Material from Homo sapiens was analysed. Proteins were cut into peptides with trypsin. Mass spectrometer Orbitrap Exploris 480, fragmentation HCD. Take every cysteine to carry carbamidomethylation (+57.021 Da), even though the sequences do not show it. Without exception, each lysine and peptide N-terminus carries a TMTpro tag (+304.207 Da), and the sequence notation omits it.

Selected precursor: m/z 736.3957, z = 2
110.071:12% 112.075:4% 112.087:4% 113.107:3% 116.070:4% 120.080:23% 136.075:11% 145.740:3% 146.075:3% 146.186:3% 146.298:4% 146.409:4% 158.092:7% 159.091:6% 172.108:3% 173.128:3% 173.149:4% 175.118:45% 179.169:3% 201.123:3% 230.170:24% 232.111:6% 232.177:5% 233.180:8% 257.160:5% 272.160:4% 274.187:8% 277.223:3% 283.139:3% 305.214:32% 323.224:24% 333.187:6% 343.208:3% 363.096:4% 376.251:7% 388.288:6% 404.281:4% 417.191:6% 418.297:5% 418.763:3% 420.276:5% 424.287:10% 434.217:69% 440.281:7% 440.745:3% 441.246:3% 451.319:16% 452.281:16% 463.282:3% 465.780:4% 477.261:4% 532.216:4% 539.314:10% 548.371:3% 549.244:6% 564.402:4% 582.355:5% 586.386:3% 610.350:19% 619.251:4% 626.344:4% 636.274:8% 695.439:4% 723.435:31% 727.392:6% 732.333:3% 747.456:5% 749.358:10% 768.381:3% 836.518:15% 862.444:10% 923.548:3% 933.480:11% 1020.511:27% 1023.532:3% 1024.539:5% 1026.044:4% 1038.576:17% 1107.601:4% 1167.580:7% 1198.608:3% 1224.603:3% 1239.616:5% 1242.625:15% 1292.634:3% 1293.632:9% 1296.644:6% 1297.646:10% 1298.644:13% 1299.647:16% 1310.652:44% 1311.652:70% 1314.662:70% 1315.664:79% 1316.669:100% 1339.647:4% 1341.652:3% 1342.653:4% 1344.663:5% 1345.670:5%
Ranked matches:
1. FSALLSDCVR (confidence 99%)
Formula: C58[13C]7H107N15[15N]2O19S
Theoretical neutral mass: 1470.7825 Da
Precursor error: -3.9 ppm
Explained intensity: 37%
Bond coverage: 9 of 9
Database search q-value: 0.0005
Organism: Homo sapiens
Peak annotations: 112.087 Imm-R-NH3, 120.080 Imm-F, 158.092 y1-NH3, 175.118 y1, 257.160 y2-NH3, 272.160 int. SAL, 274.187 y2, 305.214 whole tag, 363.096 int. SDC, 417.191 y3-NH3, 424.287 a1, 434.217 y3, 452.281 b1, 532.216 y4-NH3, 539.314 b2, 549.244 y4, 582.355 a3, 610.350 b3, 619.251 y5-NH3, 636.274 y5, 695.439 a4, 723.435 b4, 727.392 p-H2O²⁺, 732.333 y6-NH3, 749.358 y6, 836.518 b5, 862.444 y7, 923.548 b6, 933.480 y8, 1020.511 y9, 1038.576 b7, 1198.608 b8